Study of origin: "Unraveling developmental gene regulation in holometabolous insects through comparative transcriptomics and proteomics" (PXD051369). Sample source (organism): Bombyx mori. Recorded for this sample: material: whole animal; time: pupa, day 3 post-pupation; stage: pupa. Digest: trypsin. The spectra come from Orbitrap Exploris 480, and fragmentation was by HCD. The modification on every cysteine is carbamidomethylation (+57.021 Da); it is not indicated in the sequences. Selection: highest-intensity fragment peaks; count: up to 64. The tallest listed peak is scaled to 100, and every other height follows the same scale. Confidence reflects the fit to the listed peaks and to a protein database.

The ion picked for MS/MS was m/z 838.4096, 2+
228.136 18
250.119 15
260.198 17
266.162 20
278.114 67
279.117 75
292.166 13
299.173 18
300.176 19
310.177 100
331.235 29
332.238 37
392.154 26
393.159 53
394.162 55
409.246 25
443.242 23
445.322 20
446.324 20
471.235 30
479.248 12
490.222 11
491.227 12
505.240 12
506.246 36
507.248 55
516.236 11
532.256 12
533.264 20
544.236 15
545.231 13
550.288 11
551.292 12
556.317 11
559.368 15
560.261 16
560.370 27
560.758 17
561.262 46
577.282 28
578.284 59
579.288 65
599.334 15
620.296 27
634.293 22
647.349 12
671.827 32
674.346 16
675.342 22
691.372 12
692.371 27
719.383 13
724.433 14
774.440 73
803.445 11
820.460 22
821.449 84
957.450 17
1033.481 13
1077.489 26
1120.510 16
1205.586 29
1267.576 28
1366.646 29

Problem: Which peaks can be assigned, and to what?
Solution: 292.166 -> y2-H2O; 310.177 -> y2; 409.246 -> y3; 443.242 -> a4; 471.235 -> b4; 556.317 -> y4; 560.758 -> b9++; 599.334 -> b5; 634.293 -> b10++; 671.827 -> y10++; 719.383 -> y5; 957.450 -> b8; 1077.489 -> y8; 1120.510 -> b9; 1205.586 -> y9; 1267.576 -> b10; 1366.646 -> b11

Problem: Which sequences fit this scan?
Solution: YGIHKENDYFVYK - 0.99

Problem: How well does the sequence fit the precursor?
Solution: The m/z calculates to 838.4094, so the error is +0.3 ppm.

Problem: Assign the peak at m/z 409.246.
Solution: It is y3 at m/z 409.246: the last 3 residues (VYK), charge 1+.

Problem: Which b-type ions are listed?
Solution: b4, b5, b8, b9, b10 and b11.

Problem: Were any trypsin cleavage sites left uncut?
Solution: 1; cleavage was missed after K5.